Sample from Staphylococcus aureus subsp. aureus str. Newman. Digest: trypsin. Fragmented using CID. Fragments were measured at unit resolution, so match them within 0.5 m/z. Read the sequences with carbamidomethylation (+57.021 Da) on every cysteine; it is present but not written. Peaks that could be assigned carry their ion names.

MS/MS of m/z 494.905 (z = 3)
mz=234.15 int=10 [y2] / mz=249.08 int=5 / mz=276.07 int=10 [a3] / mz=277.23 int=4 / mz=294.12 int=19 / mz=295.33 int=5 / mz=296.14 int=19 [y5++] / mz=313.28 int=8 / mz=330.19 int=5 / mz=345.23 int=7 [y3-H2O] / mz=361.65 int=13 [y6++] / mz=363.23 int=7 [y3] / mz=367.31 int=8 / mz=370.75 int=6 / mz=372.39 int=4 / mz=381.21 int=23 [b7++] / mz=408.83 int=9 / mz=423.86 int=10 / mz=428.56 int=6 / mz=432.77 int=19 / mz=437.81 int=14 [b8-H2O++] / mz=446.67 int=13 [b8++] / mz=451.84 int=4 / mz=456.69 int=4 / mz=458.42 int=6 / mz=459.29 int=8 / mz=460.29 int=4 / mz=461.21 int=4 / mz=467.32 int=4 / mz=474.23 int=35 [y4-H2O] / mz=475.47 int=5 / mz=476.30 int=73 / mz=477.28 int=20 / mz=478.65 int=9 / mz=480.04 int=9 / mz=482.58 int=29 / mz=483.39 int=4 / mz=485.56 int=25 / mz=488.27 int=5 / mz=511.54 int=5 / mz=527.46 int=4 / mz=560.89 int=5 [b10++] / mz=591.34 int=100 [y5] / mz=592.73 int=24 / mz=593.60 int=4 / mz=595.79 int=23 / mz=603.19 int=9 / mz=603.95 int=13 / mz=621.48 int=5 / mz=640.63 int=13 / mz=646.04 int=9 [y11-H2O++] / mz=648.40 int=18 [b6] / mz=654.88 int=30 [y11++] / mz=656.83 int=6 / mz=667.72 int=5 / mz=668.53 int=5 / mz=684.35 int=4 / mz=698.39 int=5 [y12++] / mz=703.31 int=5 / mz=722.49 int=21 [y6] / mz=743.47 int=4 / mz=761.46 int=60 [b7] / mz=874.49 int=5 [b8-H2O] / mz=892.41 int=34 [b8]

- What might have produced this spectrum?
  SSEKTDLMVEESK - firm